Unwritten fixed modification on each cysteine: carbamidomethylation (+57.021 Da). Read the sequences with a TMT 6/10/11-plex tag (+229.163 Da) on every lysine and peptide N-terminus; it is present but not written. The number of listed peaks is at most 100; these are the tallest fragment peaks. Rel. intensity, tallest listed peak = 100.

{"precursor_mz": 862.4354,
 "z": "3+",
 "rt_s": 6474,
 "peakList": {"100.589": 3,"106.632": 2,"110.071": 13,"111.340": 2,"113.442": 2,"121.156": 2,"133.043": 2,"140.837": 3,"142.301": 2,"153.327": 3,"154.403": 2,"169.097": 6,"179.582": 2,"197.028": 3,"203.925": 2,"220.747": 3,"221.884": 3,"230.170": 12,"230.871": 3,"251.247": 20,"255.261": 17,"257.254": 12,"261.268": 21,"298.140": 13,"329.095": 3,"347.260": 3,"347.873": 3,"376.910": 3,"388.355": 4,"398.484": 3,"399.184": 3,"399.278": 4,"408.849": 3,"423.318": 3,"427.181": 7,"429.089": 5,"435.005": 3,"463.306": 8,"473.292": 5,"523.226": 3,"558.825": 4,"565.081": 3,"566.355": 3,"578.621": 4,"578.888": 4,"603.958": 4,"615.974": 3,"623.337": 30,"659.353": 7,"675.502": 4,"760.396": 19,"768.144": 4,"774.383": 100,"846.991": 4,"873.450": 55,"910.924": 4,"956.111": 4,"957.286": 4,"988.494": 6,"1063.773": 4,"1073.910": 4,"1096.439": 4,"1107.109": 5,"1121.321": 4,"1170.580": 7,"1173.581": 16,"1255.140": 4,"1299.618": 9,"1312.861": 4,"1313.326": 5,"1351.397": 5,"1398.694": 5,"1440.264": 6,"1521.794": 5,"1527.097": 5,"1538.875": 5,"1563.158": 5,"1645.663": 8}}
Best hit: AATGEDVPAEELGGADLHCSK
Match confidence: high
Explained intensity: 54%
Backbone bonds with an ion: 11 of 20
Organism: Mytilus galloprovincialis
Neutral mass: 2584.284 Da
Residues whose order the peaks leave open: A1-T3, G4-E5, P8-E10, G13-A15, D16-L17, S20-K21
Fragment assignments: 110.071 imm. H; 133.043 imm. C(cam); 169.097 int. PA; 230.170 cleaved tag; 298.140 int. PAE; 427.181 int. PAEE; 463.306 y2; 473.292 b3; 623.337 y3; 659.353 b5; 760.396 y4; 774.383 b6; 873.450 b7; 988.494 y6; 1170.580 b10; 1173.581 y9; 1299.618 b11; 1398.694 y11-NH3

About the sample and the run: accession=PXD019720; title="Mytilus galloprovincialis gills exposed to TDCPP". The sample under study is from Mytilus galloprovincialis. Sample details: run type: fraction series; material: gills; mixed conditions: control, solvent control (acetone) and TDCPP 10 µg/L at 7 and 28 days; extract: high pH reversed-phase peptide fraction; fraction: fraction 3. Digestion was done with trypsin. MS used: LTQ Orbitrap Elite.